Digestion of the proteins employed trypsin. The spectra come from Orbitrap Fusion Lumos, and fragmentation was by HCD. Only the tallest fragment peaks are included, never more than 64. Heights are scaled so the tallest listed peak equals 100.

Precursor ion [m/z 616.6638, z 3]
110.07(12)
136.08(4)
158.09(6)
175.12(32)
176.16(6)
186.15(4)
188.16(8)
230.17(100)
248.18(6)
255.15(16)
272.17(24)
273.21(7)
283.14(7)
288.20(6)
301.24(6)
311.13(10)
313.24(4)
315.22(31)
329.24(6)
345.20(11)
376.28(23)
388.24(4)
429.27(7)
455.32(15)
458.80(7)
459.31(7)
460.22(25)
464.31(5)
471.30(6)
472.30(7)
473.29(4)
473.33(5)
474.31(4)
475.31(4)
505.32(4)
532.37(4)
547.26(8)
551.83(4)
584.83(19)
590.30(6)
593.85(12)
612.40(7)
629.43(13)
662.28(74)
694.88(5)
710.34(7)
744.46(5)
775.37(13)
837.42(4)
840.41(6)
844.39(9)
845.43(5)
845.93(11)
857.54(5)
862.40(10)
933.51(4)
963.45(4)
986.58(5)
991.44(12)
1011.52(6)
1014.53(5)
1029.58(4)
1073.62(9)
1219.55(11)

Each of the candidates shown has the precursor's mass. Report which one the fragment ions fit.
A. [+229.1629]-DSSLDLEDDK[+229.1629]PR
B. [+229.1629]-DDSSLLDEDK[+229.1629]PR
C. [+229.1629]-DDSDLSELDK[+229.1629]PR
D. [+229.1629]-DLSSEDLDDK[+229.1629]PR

C
The counts of b and y ions that match are 7 for A, 10 for B, 19 for C and 7 for D.

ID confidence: 0.99
Explained peaks:
m/z 175.12: y1
m/z 272.17: y2
m/z 629.43: y3
m/z 315.22: y3++
m/z 744.46: y4
m/z 857.54: y5
m/z 429.27: y5++
m/z 986.58: y6
m/z 1073.62: y7
m/z 593.85: y8++
m/z 694.88: y10++
m/z 345.20: b1
m/z 460.22: b2
m/z 547.26: b3
m/z 662.28: b4
m/z 775.37: b5
m/z 862.40: b6
m/z 991.44: b7
m/z 1219.55: b9
m/z 158.09: y1-NH3
m/z 255.15: y2-NH3
m/z 612.40: y3-NH3
m/z 844.39: b6-H2O
m/z 963.45: a7
m/z 455.32: int(K[+229.1629]P)
m/z 473.29: int(DK[+229.1629])
m/z 230.17: intact tag